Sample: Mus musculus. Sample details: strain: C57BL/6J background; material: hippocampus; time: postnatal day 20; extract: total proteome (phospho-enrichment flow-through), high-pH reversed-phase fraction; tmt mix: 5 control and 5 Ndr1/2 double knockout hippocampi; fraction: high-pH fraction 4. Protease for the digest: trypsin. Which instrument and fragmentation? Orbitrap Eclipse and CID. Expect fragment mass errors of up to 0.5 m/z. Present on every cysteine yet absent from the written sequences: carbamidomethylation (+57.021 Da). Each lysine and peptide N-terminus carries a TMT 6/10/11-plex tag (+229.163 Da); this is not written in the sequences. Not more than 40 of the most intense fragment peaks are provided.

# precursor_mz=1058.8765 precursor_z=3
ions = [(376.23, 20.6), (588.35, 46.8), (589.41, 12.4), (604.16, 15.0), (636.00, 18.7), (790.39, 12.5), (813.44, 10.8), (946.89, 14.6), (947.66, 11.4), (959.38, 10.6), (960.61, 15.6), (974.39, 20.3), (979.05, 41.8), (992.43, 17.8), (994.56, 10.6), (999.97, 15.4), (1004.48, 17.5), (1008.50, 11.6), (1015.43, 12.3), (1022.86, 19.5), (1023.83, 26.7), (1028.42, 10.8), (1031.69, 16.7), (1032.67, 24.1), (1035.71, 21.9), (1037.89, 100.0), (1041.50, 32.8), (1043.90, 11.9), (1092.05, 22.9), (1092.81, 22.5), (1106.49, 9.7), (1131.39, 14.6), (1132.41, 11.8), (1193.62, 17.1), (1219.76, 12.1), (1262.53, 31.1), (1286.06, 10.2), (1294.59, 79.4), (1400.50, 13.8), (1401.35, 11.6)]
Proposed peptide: IM(ox)RPTDVPDQGLLCDLLW(ox)SDPDK
Confidence: 0.35
Interpreted peaks:
376.23: y1
588.35: y3
790.39: y5
992.43: y6
959.38: b6
636.00: b9++
979.05: b15++
1035.71: b16++
1092.05: b17++
1294.59: b20++
1400.50: b22++
974.39: y6-H2O
1041.50: b7-NH3
589.41: y3 iso1